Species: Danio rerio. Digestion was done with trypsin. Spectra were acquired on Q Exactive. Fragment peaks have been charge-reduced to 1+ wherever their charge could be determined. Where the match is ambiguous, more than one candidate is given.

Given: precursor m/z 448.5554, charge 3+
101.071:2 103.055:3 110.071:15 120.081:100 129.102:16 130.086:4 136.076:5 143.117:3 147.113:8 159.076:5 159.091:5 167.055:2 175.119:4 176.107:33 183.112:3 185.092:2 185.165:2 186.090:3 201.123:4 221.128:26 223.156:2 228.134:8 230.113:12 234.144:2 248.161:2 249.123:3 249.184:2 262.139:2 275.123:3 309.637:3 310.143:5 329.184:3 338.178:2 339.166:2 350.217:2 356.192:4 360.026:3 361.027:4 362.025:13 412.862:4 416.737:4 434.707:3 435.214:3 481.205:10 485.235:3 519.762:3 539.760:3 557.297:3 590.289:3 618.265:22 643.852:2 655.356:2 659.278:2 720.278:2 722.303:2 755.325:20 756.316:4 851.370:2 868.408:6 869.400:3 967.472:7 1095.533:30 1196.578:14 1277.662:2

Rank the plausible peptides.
{"FTGAVLHHGNM[+31.9898]K": "probable, 90%"}

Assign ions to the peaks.
110.071 imm H | 120.081 imm F | 129.102 y(1)-H2O | 130.086 y(1)-NH3 | 147.113 y(1) | 159.076 internal-TG | 221.128 a(2) | 228.134 internal-GAV | 230.113 internal-TGA | 249.123 b(2) | 275.123 internal-HH | 309.637 y(5)^2 | 310.143 y(2) | 329.184 internal-TGAV | 350.217 internal-VLH | 434.707 y(7)^2 | 481.205 y(4) | 519.762 y(9)^2 | 539.760 y(10)-NH3^2 | 618.265 y(5) | 755.325 y(6) | 868.408 y(7) | 967.472 y(8) | 1095.533 y(10) | 1196.578 y(11)

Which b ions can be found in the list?
b2.

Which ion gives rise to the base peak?
That peak, m/z 120.081, is imm F: the immonium ion of phenylalanine.